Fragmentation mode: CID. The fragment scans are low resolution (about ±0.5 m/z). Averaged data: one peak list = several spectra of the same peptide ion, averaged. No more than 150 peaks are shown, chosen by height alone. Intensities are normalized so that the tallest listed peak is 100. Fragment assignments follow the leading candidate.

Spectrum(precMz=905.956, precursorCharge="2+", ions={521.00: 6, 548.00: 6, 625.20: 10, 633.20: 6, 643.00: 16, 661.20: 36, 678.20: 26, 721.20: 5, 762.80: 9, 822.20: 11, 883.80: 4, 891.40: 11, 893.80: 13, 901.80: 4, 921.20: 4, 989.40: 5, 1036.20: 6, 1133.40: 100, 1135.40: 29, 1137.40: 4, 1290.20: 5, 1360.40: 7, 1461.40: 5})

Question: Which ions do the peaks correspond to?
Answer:
mz,ion
521.00,y(4)
721.20,y(6) +SL
822.20,y(7) +T
921.20,y(8) +V
1036.20,y(9) +D
1133.40,y(10) +P
1360.40,y(12) +NI
762.80,y(13)++ +Y
678.20,b(6)
989.40,b(9) +PDV
1290.20,b(12) +TSL
548.00,b(5)-NH3
661.20,b(6)-NH3
1461.40,b(14)-NH3

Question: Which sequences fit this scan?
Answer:
* SSIYNIPDVTSLGMWK - confident

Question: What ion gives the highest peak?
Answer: What appears at m/z 1133.40 is y(10), namely the last 10 residues (PDVTSLGMWK), charge 1+.

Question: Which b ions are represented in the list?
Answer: b6, b9 and b12.